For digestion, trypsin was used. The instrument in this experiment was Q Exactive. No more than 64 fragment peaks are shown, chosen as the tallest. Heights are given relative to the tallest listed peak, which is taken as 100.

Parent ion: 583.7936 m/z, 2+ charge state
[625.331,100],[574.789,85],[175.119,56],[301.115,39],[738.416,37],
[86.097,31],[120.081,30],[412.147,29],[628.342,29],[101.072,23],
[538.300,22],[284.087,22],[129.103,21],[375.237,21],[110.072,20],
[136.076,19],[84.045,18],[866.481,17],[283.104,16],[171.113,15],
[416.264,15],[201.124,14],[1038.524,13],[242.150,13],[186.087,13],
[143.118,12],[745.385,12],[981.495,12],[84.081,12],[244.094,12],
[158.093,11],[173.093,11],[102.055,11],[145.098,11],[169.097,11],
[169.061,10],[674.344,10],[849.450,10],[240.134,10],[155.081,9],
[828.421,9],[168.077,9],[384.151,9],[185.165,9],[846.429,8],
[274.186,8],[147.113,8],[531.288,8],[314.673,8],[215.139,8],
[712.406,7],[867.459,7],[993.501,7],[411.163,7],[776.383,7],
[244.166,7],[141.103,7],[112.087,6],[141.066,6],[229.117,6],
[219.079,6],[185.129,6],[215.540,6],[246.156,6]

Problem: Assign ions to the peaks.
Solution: 84.045 [Q-NH3 immonium], 86.097 [L/I immonium], 101.072 [a1], 112.087 [R-NH3 immonium], 136.076 [Y immonium], 158.093 [a2], 168.077 [b2-H2O], 169.061 [b2-NH3], 175.119 [y1], 186.087 [b2], 201.124 [int(LS)], 242.150 [int(QL)], 244.094 [int(DQ)], 274.186 [y2], 283.104 [b3-H2O], 284.087 [b3-NH3], 301.115 [b3], 375.237 [y3], 411.163 [b4-H2O], 412.147 [b4-NH3], 538.300 [y4], 574.789 [parent-H2O^2], 625.331 [y5], 738.416 [y6], 849.450 [y7-NH3], 866.481 [y7], 981.495 [y8], 1038.524 [y9]

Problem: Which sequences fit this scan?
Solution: QGDQLSYTVR
Estimated probability: 99%
Other contenders: n/a

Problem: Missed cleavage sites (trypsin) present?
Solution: No.

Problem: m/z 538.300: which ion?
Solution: The identity of the m/z 538.300 peak is y4: the last 4 residues (YTVR), charge 1+.

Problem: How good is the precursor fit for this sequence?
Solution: The error is -0.1 ppm relative to the theoretical m/z of 583.7937.